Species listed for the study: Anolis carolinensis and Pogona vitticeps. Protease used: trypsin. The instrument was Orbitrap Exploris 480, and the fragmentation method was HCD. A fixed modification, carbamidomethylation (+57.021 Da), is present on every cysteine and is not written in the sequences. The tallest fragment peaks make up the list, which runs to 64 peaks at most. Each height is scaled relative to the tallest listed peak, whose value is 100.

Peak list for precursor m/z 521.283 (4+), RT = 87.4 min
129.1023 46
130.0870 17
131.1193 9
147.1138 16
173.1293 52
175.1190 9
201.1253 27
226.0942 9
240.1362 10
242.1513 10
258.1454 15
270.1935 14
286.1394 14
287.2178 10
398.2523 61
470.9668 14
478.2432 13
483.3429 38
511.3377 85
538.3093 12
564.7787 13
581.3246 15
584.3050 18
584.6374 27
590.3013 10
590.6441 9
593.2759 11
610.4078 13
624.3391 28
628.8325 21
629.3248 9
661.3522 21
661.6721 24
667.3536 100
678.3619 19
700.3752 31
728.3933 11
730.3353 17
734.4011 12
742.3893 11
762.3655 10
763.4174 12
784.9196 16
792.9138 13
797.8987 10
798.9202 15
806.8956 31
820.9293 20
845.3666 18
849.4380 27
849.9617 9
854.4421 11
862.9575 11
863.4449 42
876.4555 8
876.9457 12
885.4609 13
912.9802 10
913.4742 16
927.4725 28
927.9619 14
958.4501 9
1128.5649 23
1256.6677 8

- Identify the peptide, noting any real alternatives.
  LSLQDAVVKGLIDHDMATR, 0.99

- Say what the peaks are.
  [(175.12, "y1+"), (478.24, "y4+"), (593.28, "y5+"), (730.34, "y6+"), (845.37, "y7+"), (958.45, "y8+"), (1128.56, "y10+"), (564.78, "y10++"), (1256.67, "y11+"), (628.83, "y11++"), (678.36, "y12++"), (763.42, "y14++"), (820.93, "y15++"), (590.30, "y16+++"), (201.13, "b2+"), (876.46, "y16-NH3++"), (173.13, "a2+"), (286.14, "internal DAV")]

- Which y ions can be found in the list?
  y1, y4, y5, y6, y7, y8, y10, y11, y12, y14, y15 and y16.

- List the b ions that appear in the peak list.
  b2.